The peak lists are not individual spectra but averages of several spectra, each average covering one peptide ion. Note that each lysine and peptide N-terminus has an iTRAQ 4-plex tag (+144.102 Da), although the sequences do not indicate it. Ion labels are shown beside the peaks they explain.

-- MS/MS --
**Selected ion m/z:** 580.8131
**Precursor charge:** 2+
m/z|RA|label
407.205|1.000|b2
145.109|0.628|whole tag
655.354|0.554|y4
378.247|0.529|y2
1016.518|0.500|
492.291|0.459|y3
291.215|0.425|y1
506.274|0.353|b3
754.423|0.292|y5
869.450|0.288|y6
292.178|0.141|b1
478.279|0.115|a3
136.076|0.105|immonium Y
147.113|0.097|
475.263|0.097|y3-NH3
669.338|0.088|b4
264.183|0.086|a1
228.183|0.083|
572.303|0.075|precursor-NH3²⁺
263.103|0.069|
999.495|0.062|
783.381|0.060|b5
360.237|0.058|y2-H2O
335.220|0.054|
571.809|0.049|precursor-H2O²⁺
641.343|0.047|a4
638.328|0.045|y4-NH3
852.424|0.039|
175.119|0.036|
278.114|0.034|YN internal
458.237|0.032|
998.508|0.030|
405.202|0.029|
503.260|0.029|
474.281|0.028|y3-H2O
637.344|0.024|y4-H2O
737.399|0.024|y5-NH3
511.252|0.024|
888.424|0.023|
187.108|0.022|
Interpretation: FDVYNSK
Reliability: very high
Theoretical neutral mass: 1159.6117 Da
Intensity explained: 83%
Bonds covered: 6 of 6
Stretches of unproven order: none

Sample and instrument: This one is from Plasmodium falciparum. The method of fragmentation was HCD.